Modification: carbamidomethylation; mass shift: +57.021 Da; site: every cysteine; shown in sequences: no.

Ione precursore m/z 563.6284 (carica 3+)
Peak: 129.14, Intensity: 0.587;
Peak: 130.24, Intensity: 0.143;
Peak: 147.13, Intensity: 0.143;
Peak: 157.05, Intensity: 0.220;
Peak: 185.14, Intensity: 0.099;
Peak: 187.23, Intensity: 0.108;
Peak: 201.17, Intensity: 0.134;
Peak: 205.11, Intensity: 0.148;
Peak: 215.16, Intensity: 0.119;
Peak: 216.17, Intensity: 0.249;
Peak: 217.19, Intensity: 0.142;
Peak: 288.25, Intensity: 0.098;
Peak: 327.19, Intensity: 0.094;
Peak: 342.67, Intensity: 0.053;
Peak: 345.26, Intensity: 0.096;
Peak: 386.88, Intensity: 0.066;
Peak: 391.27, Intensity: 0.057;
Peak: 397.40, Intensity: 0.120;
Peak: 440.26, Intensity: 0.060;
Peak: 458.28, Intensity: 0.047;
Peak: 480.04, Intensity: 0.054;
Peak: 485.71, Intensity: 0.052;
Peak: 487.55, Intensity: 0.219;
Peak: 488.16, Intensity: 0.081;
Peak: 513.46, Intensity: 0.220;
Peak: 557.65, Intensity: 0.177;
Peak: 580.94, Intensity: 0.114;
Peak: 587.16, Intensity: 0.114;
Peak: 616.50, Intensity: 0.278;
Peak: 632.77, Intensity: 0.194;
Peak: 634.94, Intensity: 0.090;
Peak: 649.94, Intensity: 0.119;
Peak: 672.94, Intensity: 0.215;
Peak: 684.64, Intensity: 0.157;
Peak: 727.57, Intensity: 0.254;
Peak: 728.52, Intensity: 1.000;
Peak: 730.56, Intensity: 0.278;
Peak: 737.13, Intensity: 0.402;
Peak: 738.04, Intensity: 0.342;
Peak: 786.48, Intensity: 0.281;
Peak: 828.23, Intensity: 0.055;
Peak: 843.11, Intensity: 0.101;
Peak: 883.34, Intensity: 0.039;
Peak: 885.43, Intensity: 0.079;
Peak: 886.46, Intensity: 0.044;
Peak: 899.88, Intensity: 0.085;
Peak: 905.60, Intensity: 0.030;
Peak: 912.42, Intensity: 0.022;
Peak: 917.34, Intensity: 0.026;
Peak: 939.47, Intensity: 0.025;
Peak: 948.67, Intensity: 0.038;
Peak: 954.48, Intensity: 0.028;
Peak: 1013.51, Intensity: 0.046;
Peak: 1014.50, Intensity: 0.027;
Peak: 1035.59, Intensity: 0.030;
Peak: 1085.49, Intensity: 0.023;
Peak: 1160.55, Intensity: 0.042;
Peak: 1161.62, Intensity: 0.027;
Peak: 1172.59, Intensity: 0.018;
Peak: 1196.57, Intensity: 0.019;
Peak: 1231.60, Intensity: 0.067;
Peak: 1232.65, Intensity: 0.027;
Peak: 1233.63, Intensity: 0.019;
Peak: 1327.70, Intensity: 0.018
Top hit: SKEIAFQLHEDLMK [99%]
Mods: none | Precursor mass error: +1.8 ppm | Share of listed intensity explained: 53% | Bonds covered: 9 of 13 | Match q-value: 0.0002 | Protein's organism: Mus musculus | Precursor neutral mass: 1687.863 Da | Order not shown by the fragments: S1-K2, H9-D11, L12-M13
Peak identities: y1-H2O (129.14), y1 (147.13), b2 (216.17), b3-H2O (327.19), b3 (345.26), y6(2+) (386.88), y3 (391.27), b4-H2O (440.26), b4 (458.28), y4-H2O (488.16), p-H2O(3+) (557.65), y9(2+) (580.94), y10(2+) (616.50), b11(2+) (649.94), y11(2+) (672.94), y12-H2O(2+) (728.52), y12(2+) (737.13), b7-H2O (786.48), y7 (885.43), y7 iso1 (886.46), b8 (917.34), y8 (1013.51), y8 iso1 (1014.50), y9 (1160.55), y9 iso1 (1161.62), y10 (1231.60), y10 iso1 (1232.65)

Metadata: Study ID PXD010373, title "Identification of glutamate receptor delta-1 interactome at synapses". The origin of the sample is Mus musculus. Peptides were generated by digestion with trypsin. Instrument: Orbitrap Fusion Lumos (fragmentation by HCD). The fragment scans are low resolution (about ±0.5 m/z).